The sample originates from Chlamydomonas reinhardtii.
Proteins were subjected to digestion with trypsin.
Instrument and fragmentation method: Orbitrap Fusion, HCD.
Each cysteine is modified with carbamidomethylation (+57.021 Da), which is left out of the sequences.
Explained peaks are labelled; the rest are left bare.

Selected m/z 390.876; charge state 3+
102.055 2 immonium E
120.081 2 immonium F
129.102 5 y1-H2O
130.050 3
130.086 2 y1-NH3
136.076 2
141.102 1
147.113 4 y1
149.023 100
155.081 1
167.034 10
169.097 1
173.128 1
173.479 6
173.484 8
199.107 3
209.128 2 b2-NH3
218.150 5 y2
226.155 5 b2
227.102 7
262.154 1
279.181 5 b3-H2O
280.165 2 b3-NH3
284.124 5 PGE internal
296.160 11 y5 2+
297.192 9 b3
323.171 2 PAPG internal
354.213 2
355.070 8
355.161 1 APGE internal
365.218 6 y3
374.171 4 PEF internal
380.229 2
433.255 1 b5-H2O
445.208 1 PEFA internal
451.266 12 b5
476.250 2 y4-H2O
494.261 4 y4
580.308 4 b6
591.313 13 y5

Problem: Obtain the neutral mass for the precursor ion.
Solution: Subtract 1.00728 from the m/z and multiply the result by 3: 1169.606 Da.

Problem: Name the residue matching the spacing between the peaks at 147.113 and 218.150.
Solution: The two peaks differ by 71.037; this matches alanine (A), residue mass 71.037.

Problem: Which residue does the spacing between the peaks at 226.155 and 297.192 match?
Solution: The gap equals 71.037 and corresponds to alanine (A), which has a residue mass of 71.037.

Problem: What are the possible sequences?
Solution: KPAPGEPEFAK (very strong)

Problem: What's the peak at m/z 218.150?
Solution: You are looking at y2 at m/z 218.150, which corresponds to the last 2 residues (AK), charge 1+.